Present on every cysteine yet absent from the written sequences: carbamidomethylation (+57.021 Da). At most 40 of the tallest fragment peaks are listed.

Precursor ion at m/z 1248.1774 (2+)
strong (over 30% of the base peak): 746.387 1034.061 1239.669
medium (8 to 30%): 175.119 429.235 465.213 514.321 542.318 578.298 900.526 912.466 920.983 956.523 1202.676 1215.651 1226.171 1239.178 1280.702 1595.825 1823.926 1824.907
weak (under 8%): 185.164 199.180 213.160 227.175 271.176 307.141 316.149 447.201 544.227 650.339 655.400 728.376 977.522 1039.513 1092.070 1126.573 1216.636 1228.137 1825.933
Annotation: [(175.119, "y1"), (199.180, "a2"), (227.175, "b2"), (271.176, "y2-NH3"), (316.149, "int. LSD"), (429.235, "b4"), (514.321, "a5"), (542.318, "b5"), (655.400, "b6"), (900.526, "y9"), (912.466, "y17-NH3++"), (920.983, "y17++"), (977.522, "y18++"), (1034.061, "y19++"), (1126.573, "y21-NH3++"), (1215.651, "b10"), (1239.178, "parent-H2O++"), (1239.669, "parent-NH3++"), (1280.702, "y13"), (1595.825, "b14"), (1823.926, "y17-NH3")]
Assignment: ILSDLLPFCRPGPEGQLAATALR [0.90]
PTMs: only the fixed ones
Formula: C111H183N31O32S
Mass error: +1.5 ppm
Explained intensity: 69%
Bond coverage: 7 of 22

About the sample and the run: Sample conditions: run type: standard. The spectra were recorded with HCD fragmentation. Material: synthetic peptides.